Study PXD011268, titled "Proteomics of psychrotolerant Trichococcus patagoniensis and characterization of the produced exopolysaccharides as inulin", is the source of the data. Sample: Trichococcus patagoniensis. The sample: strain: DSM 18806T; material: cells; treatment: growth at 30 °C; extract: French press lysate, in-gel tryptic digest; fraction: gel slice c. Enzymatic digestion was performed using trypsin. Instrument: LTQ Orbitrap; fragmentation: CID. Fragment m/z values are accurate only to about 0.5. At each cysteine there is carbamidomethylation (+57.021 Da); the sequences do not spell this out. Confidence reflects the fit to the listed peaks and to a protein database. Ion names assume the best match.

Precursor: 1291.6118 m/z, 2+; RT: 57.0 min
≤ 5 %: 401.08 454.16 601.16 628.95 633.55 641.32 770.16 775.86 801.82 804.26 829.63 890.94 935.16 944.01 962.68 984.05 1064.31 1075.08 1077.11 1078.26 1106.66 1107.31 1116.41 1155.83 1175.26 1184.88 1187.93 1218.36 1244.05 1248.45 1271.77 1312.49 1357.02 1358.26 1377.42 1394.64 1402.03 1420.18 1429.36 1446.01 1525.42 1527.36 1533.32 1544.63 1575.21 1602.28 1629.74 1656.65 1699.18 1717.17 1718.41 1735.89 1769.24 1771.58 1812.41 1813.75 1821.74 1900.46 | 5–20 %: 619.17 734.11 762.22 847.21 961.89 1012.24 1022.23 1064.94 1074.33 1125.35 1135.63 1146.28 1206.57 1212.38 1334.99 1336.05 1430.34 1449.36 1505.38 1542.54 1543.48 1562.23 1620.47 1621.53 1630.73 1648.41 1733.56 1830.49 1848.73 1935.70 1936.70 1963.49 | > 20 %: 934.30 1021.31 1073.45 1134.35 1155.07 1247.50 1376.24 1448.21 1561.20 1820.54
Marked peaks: [(734.11, "y6"), (847.21, "y7"), (1021.31, "y9"), (1134.35, "y10"), (1247.50, "y11"), (1376.24, "y12"), (1505.38, "y13"), (1620.47, "y14"), (1733.56, "y15"), (1820.54, "y16"), (1935.70, "y17"), (1073.45, "y19++"), (1155.07, "y20++"), (762.22, "b6"), (1077.11, "b9"), (1206.57, "b10"), (1448.21, "b12"), (1648.41, "b14"), (1848.73, "b16"), (1963.49, "b17"), (601.16, "y5-H2O"), (1116.41, "y10-H2O"), (628.95, "b5-H2O"), (1430.34, "b12-H2O"), (1543.48, "b13-H2O"), (1830.49, "b16-H2O"), (934.30, "y8 or a8"), (1022.23, "y9 M+1"), (1078.26, "b9 M+1"), (1248.45, "y11 M+1"), (1377.42, "y12 M+1"), (1449.36, "b12 M+1"), (1544.63, "b13-H2O M+1"), (1621.53, "y14 M+1"), (1821.74, "y16 M+1"), (1936.70, "y17 M+1")]
Assignment: SWYPIDSIDEEILSSIDEDEVK
Certainty: very high
Alternative assignments: none
PTMs: none
Calculated monoisotopic mass: 2581.1959 Da
Precursor mass error: +5.1 ppm
Matched intensity: 70%
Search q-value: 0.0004
Residues the ladder does not order: S1-W2, P4-I5, E18-K22